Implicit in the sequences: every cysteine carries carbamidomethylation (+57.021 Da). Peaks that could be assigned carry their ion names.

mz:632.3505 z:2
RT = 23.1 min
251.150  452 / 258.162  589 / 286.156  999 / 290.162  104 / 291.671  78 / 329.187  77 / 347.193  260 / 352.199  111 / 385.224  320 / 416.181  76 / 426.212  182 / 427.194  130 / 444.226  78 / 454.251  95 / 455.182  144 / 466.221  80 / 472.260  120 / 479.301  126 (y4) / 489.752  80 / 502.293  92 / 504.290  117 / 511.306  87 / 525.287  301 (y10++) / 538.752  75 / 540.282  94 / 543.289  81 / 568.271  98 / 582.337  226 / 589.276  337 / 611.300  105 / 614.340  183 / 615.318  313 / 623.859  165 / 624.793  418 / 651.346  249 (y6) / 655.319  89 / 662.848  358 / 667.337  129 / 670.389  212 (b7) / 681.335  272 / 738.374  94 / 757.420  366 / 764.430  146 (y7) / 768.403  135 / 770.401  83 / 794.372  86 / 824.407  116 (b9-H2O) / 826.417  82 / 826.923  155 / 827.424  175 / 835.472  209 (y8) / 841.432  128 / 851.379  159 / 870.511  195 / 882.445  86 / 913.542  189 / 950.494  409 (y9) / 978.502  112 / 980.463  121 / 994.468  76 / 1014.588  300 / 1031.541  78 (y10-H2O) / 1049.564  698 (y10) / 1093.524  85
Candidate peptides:
#1 TIVDAIGDGFKK: 99%
Modifications: none
Chemical formula: C57H94N14O18
Precursor mass error: -0.5 ppm
Share of listed intensity explained: 21%
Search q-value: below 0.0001
Protein: Chalcone isomerase domain-containing protein (MXAN_4947, Q1D2M0)
Protein positions: 92-103
Neutral mass: 1262.686 Da
Residues the ladder does not order: T1-I2, G9-K12

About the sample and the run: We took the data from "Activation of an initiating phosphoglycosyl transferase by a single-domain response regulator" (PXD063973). The biological material was derived from Myxococcus xanthus DK 1622. The sample: strain: DK1622 background; material: cells. Protease: trypsin. MS/MS on Orbitrap Exploris 480, fragmentation by HCD.